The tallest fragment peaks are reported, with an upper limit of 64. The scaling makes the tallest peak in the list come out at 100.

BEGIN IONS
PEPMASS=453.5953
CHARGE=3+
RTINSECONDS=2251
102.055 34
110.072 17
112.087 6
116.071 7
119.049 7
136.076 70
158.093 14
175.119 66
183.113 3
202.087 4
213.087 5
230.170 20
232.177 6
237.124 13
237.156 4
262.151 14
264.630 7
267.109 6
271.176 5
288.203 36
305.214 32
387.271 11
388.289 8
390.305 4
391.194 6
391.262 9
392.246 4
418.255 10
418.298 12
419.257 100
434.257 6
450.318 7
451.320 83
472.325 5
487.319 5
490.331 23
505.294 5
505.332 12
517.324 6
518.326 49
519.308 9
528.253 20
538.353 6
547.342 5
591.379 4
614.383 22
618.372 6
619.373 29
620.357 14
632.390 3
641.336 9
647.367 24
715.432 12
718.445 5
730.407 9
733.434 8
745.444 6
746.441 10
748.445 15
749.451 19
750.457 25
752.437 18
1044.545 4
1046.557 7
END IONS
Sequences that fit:
1) (+304.21)-ISNVIHESR (0.99)
Modifications: a TMTpro tag on the N-terminus
Formula: C52[13C]7H100N16[15N]2O18
Calculated monoisotopic mass: 1357.7639 Da
Error: +0.2 ppm
Explained intensity: 29%
Neutral mass: 1357.764 Da
Residues the ladder does not order: none
Labelled peaks: Imm-E at 102.06, Imm-H at 110.07, Imm-R-NH3 at 112.09, y(1)-NH3 at 158.09, y(1) at 175.12, y(2) at 262.15, y(4)++ at 264.63, cleaved tag at 305.21, a(1) at 390.31, y(3) at 391.19, b(1) at 418.30, b(2)-H2O at 487.32, b(2) at 505.33, y(4) at 528.25, a(3) at 591.38, b(3) at 619.37, y(5) at 641.34, b(4) at 718.45

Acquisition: In terms of species, the sample is from Arabidopsis thaliana. The study asks how autophagy contributes to acquired thermotolerance in Arabidopsis lacking the HSP70 co-chaperone FES1a. atg7 and atg7 fes1a seedlings were heat-acclimated, exposed to lethal heat stress and allowed to recover for 24 h, with unstressed seedlings as controls, in three biological replicates. Proteomes were compared by TMT quantitative proteomics. Sample details: material: seedlings; medium: MS solid medium. The protease here was trypsin. MS instrument: Q Exactive HF | fragmentation: HCD.